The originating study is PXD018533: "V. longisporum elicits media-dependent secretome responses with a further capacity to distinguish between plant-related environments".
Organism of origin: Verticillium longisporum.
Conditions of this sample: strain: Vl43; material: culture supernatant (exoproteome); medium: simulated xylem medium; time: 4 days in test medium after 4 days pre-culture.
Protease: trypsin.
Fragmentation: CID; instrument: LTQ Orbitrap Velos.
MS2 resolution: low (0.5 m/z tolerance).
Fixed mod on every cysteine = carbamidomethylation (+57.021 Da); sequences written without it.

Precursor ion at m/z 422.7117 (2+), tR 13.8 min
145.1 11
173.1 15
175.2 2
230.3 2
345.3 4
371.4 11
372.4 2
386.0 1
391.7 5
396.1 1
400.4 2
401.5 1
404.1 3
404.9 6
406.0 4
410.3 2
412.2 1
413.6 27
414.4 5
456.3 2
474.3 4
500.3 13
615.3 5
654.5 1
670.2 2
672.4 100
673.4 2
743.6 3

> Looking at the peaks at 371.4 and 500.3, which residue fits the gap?
The gap is 128.9, which matches glutamate (E), residue mass 129.0.

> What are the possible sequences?
* TAGDEPVR: firm

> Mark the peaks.
- 672.4: y6
- 413.6: parent-H2O++
- 173.1: b2
- 500.3: y4
- 145.1: a2
- 371.4: y3
- 615.3: y5
- 345.3: b4
- 474.3: b5
- 743.6: y7
- 670.2: b7
- 456.3: b5-H2O
- 175.2: y1
- 673.4: y6 isotope

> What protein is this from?
Cupin-domain-containing oxidoreductase virC (BN1708_006695, A0A0G4MMD9), residues 147 to 154; it is shared, with other genes numbering 4.

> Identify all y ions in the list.
y1, y3, y4, y5, y6 and y7.

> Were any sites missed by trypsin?
No.